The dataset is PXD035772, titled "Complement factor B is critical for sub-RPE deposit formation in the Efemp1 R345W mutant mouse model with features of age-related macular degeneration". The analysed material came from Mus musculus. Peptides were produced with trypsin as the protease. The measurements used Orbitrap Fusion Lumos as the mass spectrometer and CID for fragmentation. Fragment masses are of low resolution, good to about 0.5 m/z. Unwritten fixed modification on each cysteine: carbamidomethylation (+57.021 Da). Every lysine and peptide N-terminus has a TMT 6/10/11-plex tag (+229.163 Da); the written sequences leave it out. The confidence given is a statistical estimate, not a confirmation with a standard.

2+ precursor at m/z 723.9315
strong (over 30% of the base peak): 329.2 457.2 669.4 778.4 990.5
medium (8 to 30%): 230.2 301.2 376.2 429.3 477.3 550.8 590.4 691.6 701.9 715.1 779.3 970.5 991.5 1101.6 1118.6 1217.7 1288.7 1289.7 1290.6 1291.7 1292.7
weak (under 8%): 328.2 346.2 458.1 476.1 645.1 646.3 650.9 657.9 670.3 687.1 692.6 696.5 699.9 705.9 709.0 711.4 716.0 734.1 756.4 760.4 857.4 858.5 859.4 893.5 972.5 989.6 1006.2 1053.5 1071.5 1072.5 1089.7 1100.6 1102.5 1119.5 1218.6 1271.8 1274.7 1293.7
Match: VQPN(deam)STLTK
P(correct): 99%
Molecular formula: C58[13C]8H113N13[15N]2O20
Calculated mass: 1445.8495 Da
Error: -0.8 ppm
Explained intensity: 71%
Bond coverage: 8 of 8
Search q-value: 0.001
From protein: S-arrestin (Sag, P20443)
Position in protein: 269-277
Precursor neutral mass: 1445.848 Da
Order not shown by the fragments: none
Fragment annotation: a_1+ at 301.2, b_1+ at 329.2, y_4++ at 346.2, y_1+ at 376.2, a_2+ at 429.3, b_2+ at 457.2, b_2+ isotope at 458.1, y_2+ at 477.3, y_8-H2O++ at 550.8, y_3+ at 590.4, b_4+ at 669.4, b_4+ isotope at 670.3, y_4+ at 691.6, y_4+ isotope at 692.6, precursor-H2O++ at 715.1, b_5+ at 756.4, y_5-H2O+ at 760.4, y_5+ at 778.4, y_5+ isotope at 779.3, b_6+ at 857.4, y_6+ at 893.5, b_7+ at 970.5, y_7-H2O+ at 972.5, y_7+ at 990.5, y_7+ isotope at 991.5, b_8-H2O+ at 1053.5, b_8+ at 1071.5, b_8+ isotope at 1072.5, y_8-H2O+ at 1100.6, y_8-NH3+ at 1101.6, y_8-NH3+ isotope at 1102.5, y_8+ at 1118.6, y_8+ isotope at 1119.5